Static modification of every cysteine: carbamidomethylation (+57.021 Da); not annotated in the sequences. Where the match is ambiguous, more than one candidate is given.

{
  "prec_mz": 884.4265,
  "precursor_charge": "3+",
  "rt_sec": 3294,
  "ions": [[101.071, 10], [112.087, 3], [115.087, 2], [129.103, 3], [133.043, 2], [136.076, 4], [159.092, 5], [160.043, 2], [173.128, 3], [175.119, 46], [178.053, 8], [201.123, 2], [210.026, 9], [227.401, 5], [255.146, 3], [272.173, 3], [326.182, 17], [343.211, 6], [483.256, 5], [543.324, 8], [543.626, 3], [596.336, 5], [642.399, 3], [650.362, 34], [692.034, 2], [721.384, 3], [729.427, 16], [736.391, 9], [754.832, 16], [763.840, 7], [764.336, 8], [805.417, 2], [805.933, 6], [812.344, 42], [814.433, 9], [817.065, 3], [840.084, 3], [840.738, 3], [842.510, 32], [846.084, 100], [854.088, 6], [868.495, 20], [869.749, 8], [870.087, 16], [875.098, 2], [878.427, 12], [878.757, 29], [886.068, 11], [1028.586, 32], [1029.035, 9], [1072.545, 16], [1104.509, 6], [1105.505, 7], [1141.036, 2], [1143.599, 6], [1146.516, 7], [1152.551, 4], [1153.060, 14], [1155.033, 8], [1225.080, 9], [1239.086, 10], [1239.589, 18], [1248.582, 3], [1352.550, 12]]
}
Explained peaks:
| m/z | ion |
|---|---|
| 175.119 | y1 +R |
| 343.211 | y3 +PA |
| 543.324 | y5 +VT |
| 642.399 | y6 +V |
| 729.427 | y7 +S |
| 842.510 | y8 +I |
| 1028.586 | y9 +W |
| 1143.599 | y10 +D |
| 650.362 | y11 2+ +R |
| 736.391 | y13 2+ +GD |
| 814.433 | y14 2+ +R |
| 846.084 | y22 3+ |
| 1352.550 | b12 |
| 754.832 | b13 2+ +R |
| 812.344 | b14 2+ +D |
| 1104.509 | b19 2+ |
| 1155.033 | b20 2+ +T |
| 1239.086 | b22 2+ +PA |
| 326.182 | y3-NH3 |
| 805.933 | y14-NH3 2+ |
| 1029.035 | y18-NH3 2+ |
| 1072.545 | y19-NH3 2+ |
| 1152.551 | y20-NH3 2+ |
| 1146.516 | b20-NH3 2+ |
| 878.427 | precursor-H2O 3+ |
| 878.757 | precursor-NH3 3+ |
| 173.128 | int IS-CO |
| 201.123 | int IS |
| 101.071 | immonium Q |
| 112.087 | immonium R-NH3 |
| 133.043 | immonium C(cam) |
| 159.092 | immonium W |
| 1239.589 | b22 2+ 13C |
Best hit: DSQCSGFIERGDRDWISVVTPAR
Posterior probability: 0.99
Close rivals: nothing close
Molecular formula: C112H175N35O38S; Matched intensity: 74%; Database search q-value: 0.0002; Organism: Felis catus

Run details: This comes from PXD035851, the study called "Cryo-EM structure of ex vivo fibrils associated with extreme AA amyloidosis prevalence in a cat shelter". This one is from Felis catus. AA amyloid fibrils were extracted post-mortem from the kidney of a domestic short hair cat that died of renal failure in a shelter with high AA amyloidosis prevalence. The fibril extract was analysed by cryo-EM for structure and by LC-MS/MS to identify the fibril protein (serum amyloid A). There is a single proteomics run and no comparison groups. Kidney amyloid fibrils extracted by collagenase digestion, Tris-EDTA homogenisation and water extraction; urea/DTT solubilised, alkylated, trypsin digested, C18 cleanup; nanoLC C18 70 min gradient, Q Exactive positive mode, top-10 HCD DDA. Experimental condition: strain: domestic short hair; material: kidney; health: AA amyloidosis with renal failure; setting: animal shelter. Enzyme used for proteolysis: trypsin. The instrument in this experiment was Q Exactive; ions were fragmented by HCD.